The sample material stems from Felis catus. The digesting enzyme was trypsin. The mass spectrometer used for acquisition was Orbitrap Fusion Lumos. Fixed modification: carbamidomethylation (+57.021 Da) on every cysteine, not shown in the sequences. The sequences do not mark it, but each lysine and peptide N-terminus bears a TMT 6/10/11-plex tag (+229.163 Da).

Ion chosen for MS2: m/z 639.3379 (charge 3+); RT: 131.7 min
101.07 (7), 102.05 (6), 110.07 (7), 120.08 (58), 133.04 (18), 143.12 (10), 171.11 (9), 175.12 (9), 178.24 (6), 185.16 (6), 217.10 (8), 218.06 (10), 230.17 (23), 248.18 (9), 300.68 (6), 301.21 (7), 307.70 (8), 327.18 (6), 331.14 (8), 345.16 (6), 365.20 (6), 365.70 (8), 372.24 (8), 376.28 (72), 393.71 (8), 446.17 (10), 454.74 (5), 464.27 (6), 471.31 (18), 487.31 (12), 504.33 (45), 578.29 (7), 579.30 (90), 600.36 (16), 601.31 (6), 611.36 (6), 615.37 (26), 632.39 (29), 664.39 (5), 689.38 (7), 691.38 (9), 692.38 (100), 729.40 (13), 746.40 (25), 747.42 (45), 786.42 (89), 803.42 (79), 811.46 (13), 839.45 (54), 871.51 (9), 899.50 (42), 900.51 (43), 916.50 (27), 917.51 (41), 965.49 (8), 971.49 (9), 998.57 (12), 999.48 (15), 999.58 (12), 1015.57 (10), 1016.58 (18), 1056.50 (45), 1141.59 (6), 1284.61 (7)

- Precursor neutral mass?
  1914.992 Da, obtained as 3 × (m/z − 1.00728).

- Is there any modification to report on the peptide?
  No, there is none to report.

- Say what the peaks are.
  y1 = 376.28; y2 = 504.33; y3 = 632.39; y4 = 747.42; b1 = 301.21; b2 = 464.27; b3 = 579.30; b4 = 692.38; b5 = 839.45; b6 = 999.48; b7 = 1056.50; b9 = 1284.61; y2-17 = 487.31; y3-17 = 615.37; y4-17^2+ = 365.70; y6-17 = 900.51; a4 = 664.39; a5 = 811.46; a6 = 971.49; internal GL-28 = 143.12; internal GL = 171.11; internal CG = 218.06; internal CGL = 331.14; internal CGLD = 446.17; Imm-Q = 101.07; Imm-F = 120.08; Imm-C(cam) = 133.04; tag ion = 230.17

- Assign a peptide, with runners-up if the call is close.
  AYDLFCGLDQQK (secure)

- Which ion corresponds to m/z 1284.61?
  At m/z 1284.61: b9, corresponding to the first 9 residues (AYDLFCGLD), charge 1+.

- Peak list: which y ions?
  y1, y2, y3 and y4.